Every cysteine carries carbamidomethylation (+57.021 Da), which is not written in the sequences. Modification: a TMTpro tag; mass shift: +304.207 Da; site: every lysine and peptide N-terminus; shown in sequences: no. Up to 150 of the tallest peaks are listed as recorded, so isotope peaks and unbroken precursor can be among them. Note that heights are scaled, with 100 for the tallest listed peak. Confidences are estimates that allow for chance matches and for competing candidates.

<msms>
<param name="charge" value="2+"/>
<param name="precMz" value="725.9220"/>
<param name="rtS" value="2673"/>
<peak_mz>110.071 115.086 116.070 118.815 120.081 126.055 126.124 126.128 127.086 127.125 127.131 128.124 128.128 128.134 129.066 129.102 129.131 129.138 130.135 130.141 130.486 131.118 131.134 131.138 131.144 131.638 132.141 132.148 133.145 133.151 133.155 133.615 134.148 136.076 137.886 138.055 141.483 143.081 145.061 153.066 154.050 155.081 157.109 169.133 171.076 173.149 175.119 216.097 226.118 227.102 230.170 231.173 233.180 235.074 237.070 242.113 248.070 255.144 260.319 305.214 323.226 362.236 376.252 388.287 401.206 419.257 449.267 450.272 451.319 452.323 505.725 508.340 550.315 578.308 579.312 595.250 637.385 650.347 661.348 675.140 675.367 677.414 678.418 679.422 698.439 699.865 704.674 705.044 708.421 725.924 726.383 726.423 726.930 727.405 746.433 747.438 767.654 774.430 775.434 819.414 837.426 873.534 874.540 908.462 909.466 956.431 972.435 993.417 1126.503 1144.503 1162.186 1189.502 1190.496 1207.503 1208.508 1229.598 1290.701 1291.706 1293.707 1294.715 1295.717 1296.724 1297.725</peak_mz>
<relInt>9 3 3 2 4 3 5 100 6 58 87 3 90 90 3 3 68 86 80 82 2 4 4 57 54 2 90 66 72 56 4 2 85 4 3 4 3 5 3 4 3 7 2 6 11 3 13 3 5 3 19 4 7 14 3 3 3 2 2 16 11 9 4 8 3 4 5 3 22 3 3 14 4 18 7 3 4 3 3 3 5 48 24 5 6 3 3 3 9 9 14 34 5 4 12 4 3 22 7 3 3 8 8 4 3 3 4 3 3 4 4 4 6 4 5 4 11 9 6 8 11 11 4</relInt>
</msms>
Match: GSEPVPEK
Confidence: 0.95
Mods: only the fixed ones
Mass error: -2.1 ppm
Matched intensity: 77%
Backbone bonds with an ion: 6 of 7
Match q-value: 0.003
From protein: Stromal membrane-associated protein 2 (SMAP2, Q8WU79)
Protein's organism: Homo sapiens
Measured neutral mass: 1449.829 Da
Order taken from the database: P6-E7
Fragment assignments:
  451.319 y1
  677.414 y3
  873.534 y5
  362.236 b1
  449.267 b2
  578.308 b3
  675.367 b4
  774.430 b5
  550.315 a3
  746.433 a5
  725.924 p(2+)
  305.214 cleaved tag
  126.124 tag reporter
  126.128 tag reporter
  127.125 tag reporter
  127.131 tag reporter
  128.124 tag reporter
  128.128 tag reporter
  128.134 tag reporter
  129.131 tag reporter
  129.138 tag reporter
  130.135 tag reporter
  130.141 tag reporter
  131.134 tag reporter
  131.138 tag reporter
  131.144 tag reporter
  132.141 tag reporter
  132.148 tag reporter
  133.145 tag reporter
  133.151 tag reporter
  133.155 tag reporter
  134.148 tag reporter
  450.272 b2+i
  452.323 y1+i
  579.312 b3+i
  678.418 y3+i
  679.422 y3+2i
  747.438 a5+i
  775.434 b5+i
  874.540 y5+i

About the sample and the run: Sample: Homo sapiens. Proteins were proteolysed with trypsin. The fragmentation method was HCD, and the measurements were made on Orbitrap Exploris 480.